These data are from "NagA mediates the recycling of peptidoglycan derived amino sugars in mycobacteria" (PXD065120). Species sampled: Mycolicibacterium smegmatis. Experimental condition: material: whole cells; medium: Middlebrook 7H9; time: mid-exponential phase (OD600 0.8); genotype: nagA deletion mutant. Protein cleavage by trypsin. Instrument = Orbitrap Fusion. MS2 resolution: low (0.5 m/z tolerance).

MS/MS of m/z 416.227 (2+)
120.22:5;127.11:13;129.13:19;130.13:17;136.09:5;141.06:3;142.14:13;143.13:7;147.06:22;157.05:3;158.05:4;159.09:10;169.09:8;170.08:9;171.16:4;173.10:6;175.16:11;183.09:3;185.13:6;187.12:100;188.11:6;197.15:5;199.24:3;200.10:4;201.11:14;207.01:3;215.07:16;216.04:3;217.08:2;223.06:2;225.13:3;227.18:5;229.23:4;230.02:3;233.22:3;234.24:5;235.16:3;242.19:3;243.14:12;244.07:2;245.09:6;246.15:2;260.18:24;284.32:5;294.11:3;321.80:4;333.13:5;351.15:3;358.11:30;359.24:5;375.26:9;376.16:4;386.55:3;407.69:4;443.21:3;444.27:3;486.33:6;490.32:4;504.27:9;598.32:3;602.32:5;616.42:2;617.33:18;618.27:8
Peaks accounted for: 129.13: y1-18, 147.06: y1, 187.12: a2, 197.15: b2-18, 215.07: b2, 242.19: y2-18, 243.14: y2-17, 260.18: y2, 375.26: y3, 486.33: y4-18, 504.27: y4, 617.33: y5, 618.27: y5 iso1
Candidate sequences: {"DVLEDLK": "99%"}
Calculated monoisotopic mass: 830.4385 Da
Cleavages seen: 5 of 6
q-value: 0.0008
Organism: Mycolicibacterium smegmatis
Order not shown by the fragments: D1-V2